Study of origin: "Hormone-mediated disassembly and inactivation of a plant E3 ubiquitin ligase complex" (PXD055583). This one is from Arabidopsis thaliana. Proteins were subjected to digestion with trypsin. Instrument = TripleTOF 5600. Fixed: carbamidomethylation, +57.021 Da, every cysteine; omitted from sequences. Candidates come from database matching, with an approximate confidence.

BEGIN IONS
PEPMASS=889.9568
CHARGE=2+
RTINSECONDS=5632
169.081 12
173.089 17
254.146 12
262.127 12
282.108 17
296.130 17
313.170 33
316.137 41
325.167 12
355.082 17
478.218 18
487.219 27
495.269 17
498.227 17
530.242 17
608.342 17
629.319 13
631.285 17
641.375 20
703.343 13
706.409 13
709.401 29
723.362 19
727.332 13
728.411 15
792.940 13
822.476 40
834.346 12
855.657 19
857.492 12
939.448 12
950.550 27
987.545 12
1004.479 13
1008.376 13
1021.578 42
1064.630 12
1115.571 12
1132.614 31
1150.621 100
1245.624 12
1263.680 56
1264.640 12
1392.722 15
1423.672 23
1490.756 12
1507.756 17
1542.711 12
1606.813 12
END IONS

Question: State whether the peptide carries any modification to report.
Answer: No.

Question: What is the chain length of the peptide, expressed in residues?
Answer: Its length is 16 residues.

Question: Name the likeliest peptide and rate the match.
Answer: ATVDEIEAQLTLNSFK
Conf.: 90%

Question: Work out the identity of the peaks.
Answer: {"173.089": "b2", "254.146": "b3-H2O", "498.227": "b5-H2O", "608.342": "y5", "629.319": "b6", "709.401": "y6", "822.476": "y7", "939.448": "b9-H2O", "1021.578": "y9", "1132.614": "y10-H2O", "1150.621": "y10", "1263.680": "y11", "1392.722": "y12", "1490.756": "y13-NH3", "1507.756": "y13", "1606.813": "y14"}

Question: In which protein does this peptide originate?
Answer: DEAD-box ATP-dependent RNA helicase 24 (RH24, O22907), residues 484 to 499; the same sequence is also encoded elsewhere (other genes: 2).

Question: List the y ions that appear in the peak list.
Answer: y5, y6, y7, y9, y10, y11, y12, y13 and y14.

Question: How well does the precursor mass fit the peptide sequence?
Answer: The expected m/z is 889.9622, making the error -6.0 ppm.